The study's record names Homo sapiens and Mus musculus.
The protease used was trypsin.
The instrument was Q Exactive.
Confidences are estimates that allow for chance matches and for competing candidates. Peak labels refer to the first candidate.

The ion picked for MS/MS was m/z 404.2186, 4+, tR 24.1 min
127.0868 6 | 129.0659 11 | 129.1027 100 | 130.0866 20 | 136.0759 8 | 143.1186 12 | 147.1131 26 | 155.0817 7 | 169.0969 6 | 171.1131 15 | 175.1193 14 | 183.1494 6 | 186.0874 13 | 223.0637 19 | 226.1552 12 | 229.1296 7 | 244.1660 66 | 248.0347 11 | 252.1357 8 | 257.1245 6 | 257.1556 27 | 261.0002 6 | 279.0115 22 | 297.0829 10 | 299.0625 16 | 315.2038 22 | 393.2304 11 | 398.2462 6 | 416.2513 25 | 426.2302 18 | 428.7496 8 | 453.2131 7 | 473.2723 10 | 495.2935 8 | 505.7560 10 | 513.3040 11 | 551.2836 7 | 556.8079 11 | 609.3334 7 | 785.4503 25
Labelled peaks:
129.1027	y1-H2O
244.1660	y2
257.1556	y5++
147.1131	y1
416.2513	y4
315.2038	b3
130.0866	y1-NH3
226.1552	y2-H2O
513.3040	y5
495.2935	y5-H2O
609.3334	y7-H2O
551.2836	b11++
Best match: KVSKQEEASGGPTAPK (fairly high)
Elemental formula: C68H116N20O25 | Calculated mass: 1612.8420 Da | Precursor mass error: +2.0 ppm | Share of listed intensity explained: 52% | Cleavages seen: 5 of 15 | Organism: Homo sapiens | Neutral mass: 1612.845 Da